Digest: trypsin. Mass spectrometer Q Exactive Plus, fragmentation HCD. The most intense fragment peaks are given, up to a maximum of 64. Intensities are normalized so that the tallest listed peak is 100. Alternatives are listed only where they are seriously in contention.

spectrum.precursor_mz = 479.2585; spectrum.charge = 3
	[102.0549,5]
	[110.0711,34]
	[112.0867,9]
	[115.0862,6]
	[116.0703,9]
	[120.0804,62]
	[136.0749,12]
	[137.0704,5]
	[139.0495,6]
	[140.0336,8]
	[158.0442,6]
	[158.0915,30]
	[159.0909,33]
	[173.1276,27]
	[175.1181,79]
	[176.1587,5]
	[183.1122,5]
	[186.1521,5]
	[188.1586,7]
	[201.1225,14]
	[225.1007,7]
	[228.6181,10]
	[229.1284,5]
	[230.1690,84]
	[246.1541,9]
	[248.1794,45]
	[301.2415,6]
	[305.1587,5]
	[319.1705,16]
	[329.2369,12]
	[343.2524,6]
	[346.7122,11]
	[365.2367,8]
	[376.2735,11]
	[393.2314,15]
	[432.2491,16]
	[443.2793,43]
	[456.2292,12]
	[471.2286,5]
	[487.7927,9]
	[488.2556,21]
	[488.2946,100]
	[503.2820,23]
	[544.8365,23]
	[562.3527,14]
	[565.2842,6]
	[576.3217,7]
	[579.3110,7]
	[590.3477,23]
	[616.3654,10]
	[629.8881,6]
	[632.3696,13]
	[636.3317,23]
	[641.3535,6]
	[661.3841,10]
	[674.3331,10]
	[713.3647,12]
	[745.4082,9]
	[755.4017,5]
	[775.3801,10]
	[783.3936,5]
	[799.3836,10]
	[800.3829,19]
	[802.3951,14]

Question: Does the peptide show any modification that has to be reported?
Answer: Yes. Modification entry: a TMT 6/10/11-plex tag on the N-terminus.

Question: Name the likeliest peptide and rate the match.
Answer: [+229.1629]-VNFATWNQAR
Confidence: almost certain

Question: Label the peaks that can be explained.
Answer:
y(1) +R: 175.12
y(2) +A: 246.15
y(4) +NQ: 488.26
y(5) +W: 674.33
y(6) +T: 775.38
b(1) +[+229.1629]-V: 329.24
b(2) +N: 443.28
b(3) +F: 590.35
b(4) +A: 661.38
y(1)-17: 158.09
y(2)-17: 229.13
y(4)-17: 471.23
b(5)-17: 745.41
a(1): 301.24
a(3): 562.35
immonium R-17: 112.09
immonium F: 120.08
immonium W: 159.09
intact tag: 230.17

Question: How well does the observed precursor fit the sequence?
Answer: Calculated m/z: 479.2596; error: -2.4 ppm.

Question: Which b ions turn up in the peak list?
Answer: b1, b2, b3 and b4.

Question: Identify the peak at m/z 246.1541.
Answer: The annotation at m/z 246.1541 is y(2), which stands for the last 2 residues (AR), charge 1+.